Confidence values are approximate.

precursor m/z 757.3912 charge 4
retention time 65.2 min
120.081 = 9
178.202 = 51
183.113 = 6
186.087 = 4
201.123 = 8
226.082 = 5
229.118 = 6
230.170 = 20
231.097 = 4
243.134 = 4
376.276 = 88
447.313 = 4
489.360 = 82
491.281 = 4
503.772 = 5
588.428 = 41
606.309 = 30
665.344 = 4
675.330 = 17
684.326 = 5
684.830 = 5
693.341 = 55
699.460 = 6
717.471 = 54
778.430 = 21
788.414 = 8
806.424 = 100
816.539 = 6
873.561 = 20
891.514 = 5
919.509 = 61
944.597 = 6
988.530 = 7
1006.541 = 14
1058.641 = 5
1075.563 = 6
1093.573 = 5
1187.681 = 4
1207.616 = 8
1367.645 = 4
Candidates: {"[+229.1629]-NFDSLISSNC[+57.0215]TEELENAGVEVLK[+229.1629]": "99%"}
PTMs: a TMT 6/10/11-plex tag on the N-terminus, carbamidomethylation on C10 and a TMT 6/10/11-plex tag on K23
Molecular formula: C124[13C]8H214N30[15N]2O46S
Calculated mass: 3025.5320 Da
From protein: Glutathione reductase, mitochondrial (Gsr, P47791)
Protein positions: 247-269
Species: Mus musculus
Residues whose order the peaks leave open: N1-F2, T11-L14
Ion assignments: {"120.081": "imm F", "183.113": "int(SL-H2O)", "186.087": "int(NA)", "201.123": "int(SL)", "229.118": "int(VE)", "230.170": "whole tag", "231.097": "int(TE)", "243.134": "int(EL)", "376.276": "y1", "489.360": "y2", "491.281": "b2", "588.428": "y3", "606.309": "b3", "665.344": "a4", "675.330": "b4-H2O", "693.341": "b4", "699.460": "y4-H2O", "717.471": "y4", "778.430": "a5", "788.414": "b5-H2O", "806.424": "b5", "816.539": "y5", "873.561": "y6", "891.514": "a6", "919.509": "b6", "944.597": "y7", "988.530": "b7-H2O", "1006.541": "b7", "1058.641": "y8", "1075.563": "b8-H2O", "1093.573": "b8", "1187.681": "y9", "1207.616": "b9", "1367.645": "b10"}

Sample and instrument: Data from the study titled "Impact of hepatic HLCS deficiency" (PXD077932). Species sampled: Mus musculus. Sample details: run type: fraction series; material: liver; genotype: Hlcs floxed; time: 24 h fasted; tmt mix: eGFP-injected control and iCre-injected Hlcs liver knockout; fraction: 2. Digestion of the proteins employed trypsin. Note that the data were acquired on Orbitrap Fusion Lumos with HCD fragmentation.